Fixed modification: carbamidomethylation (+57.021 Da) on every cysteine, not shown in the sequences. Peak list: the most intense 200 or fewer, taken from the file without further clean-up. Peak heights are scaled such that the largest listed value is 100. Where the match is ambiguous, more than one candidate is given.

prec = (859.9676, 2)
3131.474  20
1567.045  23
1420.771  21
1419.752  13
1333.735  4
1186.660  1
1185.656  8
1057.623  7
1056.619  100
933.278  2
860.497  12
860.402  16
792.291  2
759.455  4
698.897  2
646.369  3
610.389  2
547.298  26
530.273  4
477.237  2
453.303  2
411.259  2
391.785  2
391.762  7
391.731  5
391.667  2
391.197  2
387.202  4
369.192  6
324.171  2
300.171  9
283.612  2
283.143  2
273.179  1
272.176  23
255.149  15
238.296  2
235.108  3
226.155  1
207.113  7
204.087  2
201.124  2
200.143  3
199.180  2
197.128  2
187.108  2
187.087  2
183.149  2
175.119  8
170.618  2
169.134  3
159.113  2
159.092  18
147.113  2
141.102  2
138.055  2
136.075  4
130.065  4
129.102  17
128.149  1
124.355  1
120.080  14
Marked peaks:
175.12,y1
547.30,y4
646.37,y5
759.46,y6
1056.62,y9
1185.66,y10
1419.75,y12
300.17,b2
387.20,b3
530.27,y4-NH3
369.19,b3-H2O
272.18,a2
169.13,int PV-CO
197.13,int PV
201.12,int LS
207.11,int SF-CO
235.11,int SF
411.26,int PVTL
477.24,int LSFE
120.08,Imm-F
159.09,Imm-W
273.18,a2 iso1
1057.62,y9 iso1
1186.66,y10 iso1
Sequence: WLSFEPVTLVPFQR
Probability: 99%
Modifications: none
Calculated mass: 1717.9192 Da
Precursor error: +0.9 ppm
Intensity explained: 57%
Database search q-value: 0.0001
From protein: Xaa-Pro aminopeptidase (A0A5K4FE76)
Residues: 644-657
Organism: Schistosoma mansoni
Observed mass: 1717.921 Da
Residues the ladder does not order: W1-L2, P6-T8, P11-Q13

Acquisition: Sample organism: Schistosoma mansoni. The protein sample was treated with trypsin for digestion.